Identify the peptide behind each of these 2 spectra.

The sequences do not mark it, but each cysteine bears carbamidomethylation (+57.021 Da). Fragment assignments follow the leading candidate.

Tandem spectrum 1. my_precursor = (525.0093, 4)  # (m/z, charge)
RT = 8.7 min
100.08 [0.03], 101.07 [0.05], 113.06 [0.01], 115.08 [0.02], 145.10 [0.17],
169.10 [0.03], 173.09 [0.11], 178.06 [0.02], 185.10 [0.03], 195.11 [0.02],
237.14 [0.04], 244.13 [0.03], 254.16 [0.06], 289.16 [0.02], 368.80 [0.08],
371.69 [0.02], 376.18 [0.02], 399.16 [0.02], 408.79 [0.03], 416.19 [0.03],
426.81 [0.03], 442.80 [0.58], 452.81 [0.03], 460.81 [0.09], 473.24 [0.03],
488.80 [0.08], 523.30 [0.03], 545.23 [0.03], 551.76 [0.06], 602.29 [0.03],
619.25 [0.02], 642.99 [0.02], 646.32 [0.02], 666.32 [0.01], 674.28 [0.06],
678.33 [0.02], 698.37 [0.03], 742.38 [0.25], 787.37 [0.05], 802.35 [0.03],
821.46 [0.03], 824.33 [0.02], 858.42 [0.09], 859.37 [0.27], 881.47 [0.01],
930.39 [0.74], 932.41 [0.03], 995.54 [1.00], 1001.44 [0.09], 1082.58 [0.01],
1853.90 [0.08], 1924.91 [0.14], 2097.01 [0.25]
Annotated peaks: {"289.16": "y3 +GGR", "473.24": "y5 +PS", "742.38": "y8 +PAT", "371.69": "y8 2+", "995.54": "y10 +PR", "1853.90": "y18", "1924.91": "y19 +A", "173.09": "b2 +TA", "244.13": "b3 +A", "678.33": "b13 2+", "881.47": "y9-NH3", "145.10": "a2", "523.30": "internal PRPAT"}
Rank 1: TAAGQEESGRDPRPATPSGGR 90%

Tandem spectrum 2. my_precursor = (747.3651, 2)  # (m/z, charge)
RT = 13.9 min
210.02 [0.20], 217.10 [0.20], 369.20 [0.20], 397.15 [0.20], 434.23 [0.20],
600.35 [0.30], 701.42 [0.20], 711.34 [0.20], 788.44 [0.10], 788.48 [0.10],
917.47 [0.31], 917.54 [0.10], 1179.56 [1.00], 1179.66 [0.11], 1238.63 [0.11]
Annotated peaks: {"600.35": "y5", "788.44": "y7 +ST", "917.47": "y8 +E", "1179.56": "y10 +FD"}
Rank 1: GSGIFDESTPVQTR 90%

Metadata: Sample organism: Mus musculus. The study examines how a myristoyl-electrostatic switch regulates trafficking of cystin, the protein mutated in a form of autosomal recessive polycystic kidney disease. Tandem affinity purification of tagged bait proteins from stable mouse cell lines, followed by mass spectrometry, was used to find cystin-interacting partners, with negative-control pull-downs for comparison. Recorded for this sample: material: tandem affinity purification eluate from stable cell line lysate. The peptides result from digestion with trypsin. These spectra were measured on TripleTOF 5600.